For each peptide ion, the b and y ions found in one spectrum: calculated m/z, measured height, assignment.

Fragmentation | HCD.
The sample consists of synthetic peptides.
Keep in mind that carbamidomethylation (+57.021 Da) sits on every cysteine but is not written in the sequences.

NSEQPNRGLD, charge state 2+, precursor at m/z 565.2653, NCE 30
134.045=3 (y(1))
202.082=21 (b(2))
331.125=15 (b(3))
336.177=5 (y(6)^2)
459.183=4 (b(4))
574.294=3 (y(5))
671.347=100 (y(6))
799.406=20 (y(7))
883.402=3 (b(8))
928.448=17 (y(8))
1015.480=3 (y(9))

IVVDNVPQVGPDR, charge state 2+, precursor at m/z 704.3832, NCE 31
175.119=5 (y(1))
213.160=30 (b(2))
312.228=4 (b(3))
384.704=4 (y(7)^2)
387.199=2 (y(3))
427.255=3 (b(4))
444.220=15 (y(4))
541.298=11 (b(5))
543.289=5 (y(5))
640.366=9 (b(6))
671.347=2 (y(6))
768.400=100 (y(7))
867.468=7 (y(8))
981.511=9 (y(9))
1096.538=18 (y(10))
1195.607=21 (y(11))

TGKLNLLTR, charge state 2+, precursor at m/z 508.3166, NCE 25
159.076=5 (b(2))
175.119=7 (y(1))
276.167=9 (y(2))
287.171=27 (b(3))
389.251=14 (y(3))
400.255=30 (b(4))
429.282=83 (y(7)^2)
457.793=38 (y(8)^2)
502.335=17 (y(4))
514.298=7 (b(5))
616.378=69 (y(5))
627.382=6 (b(6))
729.462=100 (y(6))
740.466=6 (b(7))
841.514=4 (b(8))
857.557=7 (y(7))
914.578=2 (y(8))

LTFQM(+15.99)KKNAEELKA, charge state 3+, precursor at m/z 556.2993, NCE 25
215.139=28 (b(2))
218.150=13 (y(2))
331.234=17 (y(3))
447.249=7 (b(7)^2)
451.751=6 (y(8)^2)
504.271=7 (b(8)^2)
539.789=6 (b(9)^2)
589.319=18 (y(5))
604.311=7 (b(10)^2)
653.345=16 (y(11)^2)
660.356=8 (y(6))
668.832=30 (b(11)^2)
725.374=52 (b(12)^2)
726.879=100 (y(12)^2)
774.399=8 (y(7))
777.403=52 (y(13)^2)
789.421=12 (b(13)^2)

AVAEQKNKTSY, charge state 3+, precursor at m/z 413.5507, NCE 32
171.113=70 (b(2))
182.081=100 (y(1))
242.150=3 (b(3))
269.113=77 (y(2))
370.701=5 (y(6)^2)
434.730=10 (y(7)^2)
498.256=24 (y(4))
499.251=15 (b(5))
534.770=77 (y(9)^2)
584.304=15 (y(10)^2)
612.299=36 (y(5))
740.394=54 (y(6))
741.389=26 (b(7))
868.452=19 (y(7))
997.495=5 (y(8))

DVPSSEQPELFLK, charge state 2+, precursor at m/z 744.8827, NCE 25
147.113=2 (y(1))
215.103=3 (b(2))
260.197=3 (y(2))
407.265=3 (y(3))
637.835=100 (y(11)^2)
746.445=9 (y(6))
874.503=2 (y(7))
1003.546=2 (y(8))
1090.578=4 (y(9))
1177.610=3 (y(10))
1274.663=7 (y(11))

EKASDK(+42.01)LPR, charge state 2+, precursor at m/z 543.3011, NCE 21
258.145=11 (b(2))
272.172=24 (y(2))
329.182=14 (b(3))
385.256=5 (y(3))
416.214=2 (b(4))
478.780=24 (y(8)^2)
531.241=30 (b(5))
555.361=40 (y(4))
670.388=13 (y(5))
757.420=36 (y(6))
814.430=6 (b(7))
828.457=100 (y(7))

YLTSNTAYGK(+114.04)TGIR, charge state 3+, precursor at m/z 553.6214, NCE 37
175.119=18 (y(1))
277.155=16 (b(2))
288.203=2 (y(2))
344.709=3 (y(5)^2)
345.224=17 (y(3))
373.219=2 (y(6)^2)
378.202=3 (b(3))
446.272=40 (y(4))
454.751=7 (y(7)^2)
490.270=1 (y(8)^2)
540.793=2 (y(9)^2)
579.277=2 (b(5))
680.325=1 (b(6))
688.410=19 (y(5))
745.432=93 (y(6))
908.495=100 (y(7))
979.532=47 (y(8))
1080.580=22 (y(9))
1194.623=8 (y(10))
1281.655=3 (y(11))

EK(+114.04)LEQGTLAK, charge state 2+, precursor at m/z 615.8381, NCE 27
147.113=26 (y(1))
218.150=24 (y(2))
331.234=12 (y(3))
372.188=19 (b(2))
432.282=6 (y(4))
485.272=11 (b(3))
489.303=32 (y(5))
551.317=14 (y(9)^2)
617.362=31 (y(6))
746.404=52 (y(7))
859.488=100 (y(8))
900.442=21 (b(7))
1013.526=5 (b(8))
1084.563=5 (b(9))

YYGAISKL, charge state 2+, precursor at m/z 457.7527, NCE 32
132.102=11 (y(1))
260.197=46 (y(2))
327.134=17 (b(2))
347.229=67 (y(3))
384.155=20 (b(3))
455.193=4 (b(4))
460.313=20 (y(4))
531.350=11 (y(5))
588.372=100 (y(6))
751.435=38 (y(7))

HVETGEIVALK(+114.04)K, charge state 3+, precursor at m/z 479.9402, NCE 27
147.113=9 (y(1))
237.135=7 (b(2))
251.671=1 (y(3)^2)
287.190=3 (y(4)^2)
327.148=3 (b(6)^2)
336.724=9 (y(5)^2)
366.177=3 (b(3))
383.690=6 (b(7)^2)
389.251=23 (y(2))
393.266=2 (y(6)^2)
433.224=6 (b(8)^2)
467.225=4 (b(4))
468.743=1 (b(9)^2)
502.335=40 (y(3))
524.246=10 (b(5))
573.372=96 (y(4))
653.289=100 (b(6))
672.440=48 (y(5))
766.373=81 (b(7))
785.524=5 (y(6))
865.441=6 (b(8))
936.479=3 (b(9))

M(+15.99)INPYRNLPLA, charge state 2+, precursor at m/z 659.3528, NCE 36
203.139=13 (y(2))
261.127=47 (b(2))
300.192=41 (y(3))
375.170=28 (b(3))
396.197=2 (b(6)^2)
413.276=1 (y(4))
453.219=13 (b(7)^2)
472.272=1 (y(8)^2)
509.761=3 (b(8)^2)
558.287=2 (b(9)^2)
683.420=5 (y(6))
791.387=4 (b(6))
846.483=6 (y(7))
905.430=36 (b(7))
943.536=100 (y(8))
1018.514=31 (b(8))
1057.579=68 (y(9))
1170.663=5 (y(10))